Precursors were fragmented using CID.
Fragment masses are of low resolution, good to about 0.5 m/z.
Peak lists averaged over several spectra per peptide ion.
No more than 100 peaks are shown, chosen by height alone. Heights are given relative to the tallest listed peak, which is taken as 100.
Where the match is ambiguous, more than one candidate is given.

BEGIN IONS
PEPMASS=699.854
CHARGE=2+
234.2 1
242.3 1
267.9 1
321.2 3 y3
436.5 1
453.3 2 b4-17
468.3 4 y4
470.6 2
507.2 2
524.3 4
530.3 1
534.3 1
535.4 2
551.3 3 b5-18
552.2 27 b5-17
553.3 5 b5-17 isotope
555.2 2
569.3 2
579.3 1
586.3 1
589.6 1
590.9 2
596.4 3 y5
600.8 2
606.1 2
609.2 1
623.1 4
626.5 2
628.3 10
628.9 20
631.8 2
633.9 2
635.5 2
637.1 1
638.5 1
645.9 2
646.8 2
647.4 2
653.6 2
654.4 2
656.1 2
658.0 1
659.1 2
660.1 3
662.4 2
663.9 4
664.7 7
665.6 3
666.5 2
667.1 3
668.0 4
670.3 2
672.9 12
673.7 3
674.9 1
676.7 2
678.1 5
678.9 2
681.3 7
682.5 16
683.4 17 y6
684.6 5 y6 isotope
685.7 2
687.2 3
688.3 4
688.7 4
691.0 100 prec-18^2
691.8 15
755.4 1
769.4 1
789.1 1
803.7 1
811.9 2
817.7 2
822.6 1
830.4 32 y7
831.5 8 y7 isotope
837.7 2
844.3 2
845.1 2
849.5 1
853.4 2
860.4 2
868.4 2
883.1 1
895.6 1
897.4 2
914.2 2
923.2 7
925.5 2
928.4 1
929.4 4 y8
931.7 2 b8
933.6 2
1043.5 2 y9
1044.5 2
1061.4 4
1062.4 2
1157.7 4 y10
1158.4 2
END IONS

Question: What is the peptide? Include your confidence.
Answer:
#1 QLNNVFSQFSSK [very strong, 99%]

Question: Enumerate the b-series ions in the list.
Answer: b8.

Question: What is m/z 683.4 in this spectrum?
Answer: m/z 683.4 is due to y6, that is, the last 6 residues (SQFSSK), charge 1+.

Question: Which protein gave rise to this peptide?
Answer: Defective in cullin neddylation protein 1 (dcn1, Q8WZK4), residues 53 to 64.